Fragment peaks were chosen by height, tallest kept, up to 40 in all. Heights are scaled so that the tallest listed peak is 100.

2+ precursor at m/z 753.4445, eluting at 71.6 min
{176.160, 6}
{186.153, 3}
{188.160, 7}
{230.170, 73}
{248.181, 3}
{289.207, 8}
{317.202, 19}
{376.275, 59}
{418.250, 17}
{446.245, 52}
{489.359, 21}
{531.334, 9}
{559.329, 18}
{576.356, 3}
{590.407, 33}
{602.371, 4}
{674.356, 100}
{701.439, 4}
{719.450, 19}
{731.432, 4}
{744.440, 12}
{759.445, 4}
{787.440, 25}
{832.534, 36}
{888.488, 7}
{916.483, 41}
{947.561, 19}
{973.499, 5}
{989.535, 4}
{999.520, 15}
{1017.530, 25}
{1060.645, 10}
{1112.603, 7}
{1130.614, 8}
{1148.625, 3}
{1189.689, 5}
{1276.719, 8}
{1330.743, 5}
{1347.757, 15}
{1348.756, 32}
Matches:
1. (tmt)-SEIDLETIK(tmt) (prob. 99%)
Calculated monoisotopic mass: 1504.8754 Da | Intensity explained: 87% | Bond coverage: 8 of 8
Peak annotations: 376.28 = y1 +K(tmt) | 489.36 = y2 +I | 590.41 = y3 +T | 719.45 = y4 +E | 832.53 = y5 +L | 947.56 = y6 +D | 1060.65 = y7 +I | 1189.69 = y8 +E | 317.20 = b1 +(tmt)-S | 446.25 = b2 +E | 559.33 = b3 +I | 674.36 = b4 +D | 787.44 = b5 +L | 916.48 = b6 +E | 1017.53 = b7 +T | 1130.61 = b8 +I | 701.44 = y4-H2O | 999.52 = b7-H2O | 1112.60 = b8-H2O | 289.21 = a1 | 418.25 = a2 | 531.33 = a3 | 759.45 = a5 | 888.49 = a6 | 989.54 = a7 | 744.44 = p-H2O(2+) | 230.17 = cleaved tag

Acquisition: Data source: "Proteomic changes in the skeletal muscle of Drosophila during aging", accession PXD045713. Derived from Drosophila melanogaster. Experimental condition: run type: fraction series; strain: w1118; material: thorax (skeletal muscle), male; mixed conditions: age 1 week and 8 weeks; fraction: 9. Protease for the digest: trypsin. Mass spectrometer: Orbitrap Fusion. Fragmentation method: HCD.